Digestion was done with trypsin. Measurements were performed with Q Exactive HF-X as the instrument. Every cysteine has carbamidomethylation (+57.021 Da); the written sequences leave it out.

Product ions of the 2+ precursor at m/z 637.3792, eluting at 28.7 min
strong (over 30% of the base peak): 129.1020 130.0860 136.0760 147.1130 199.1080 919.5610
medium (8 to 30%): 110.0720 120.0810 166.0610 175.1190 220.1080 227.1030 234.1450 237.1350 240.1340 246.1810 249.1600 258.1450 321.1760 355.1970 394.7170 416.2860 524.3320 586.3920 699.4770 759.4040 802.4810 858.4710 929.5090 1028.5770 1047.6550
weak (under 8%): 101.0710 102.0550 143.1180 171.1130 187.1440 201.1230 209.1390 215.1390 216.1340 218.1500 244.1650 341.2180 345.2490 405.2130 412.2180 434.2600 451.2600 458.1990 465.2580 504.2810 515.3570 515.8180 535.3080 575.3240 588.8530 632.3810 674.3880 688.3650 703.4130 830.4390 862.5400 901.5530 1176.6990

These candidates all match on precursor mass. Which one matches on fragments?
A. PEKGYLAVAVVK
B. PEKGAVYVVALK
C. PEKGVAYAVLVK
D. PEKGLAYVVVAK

Pick A, PEKGYLAVAVVK. b and y ions matched to peaks: 22 for A, 10 for B, 12 for C and 15 for D.

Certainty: 99%
Labelled peaks:
ion	m/z
E immonium	102.0550
y1-H2O+	129.1020
y1-NH3+	130.0860
Y immonium	136.0760
int(AV-CO)	143.1180
y1+	147.1130
int(AV)	171.1130
a2+	199.1080
b2+	227.1030
int(EK-H2O)	240.1340
y2+	246.1810
int(EK)	258.1450
int(AVAV)	341.2180
y3+	345.2490
b3+	355.1970
int(GYLA)	405.2130
b4+	412.2180
y4+	416.2860
b9++	465.2580
y5+	515.3570
y10-NH3++	515.8180
y10++	524.3320
y6+	586.3920
y11++	588.8530
b6+	688.3650
y7+	699.4770
b7+	759.4040
b8+	858.4710
y8+	862.5400
y9+	919.5610
b9+	929.5090
b10+	1028.5770
y10+	1047.6550
y11+	1176.6990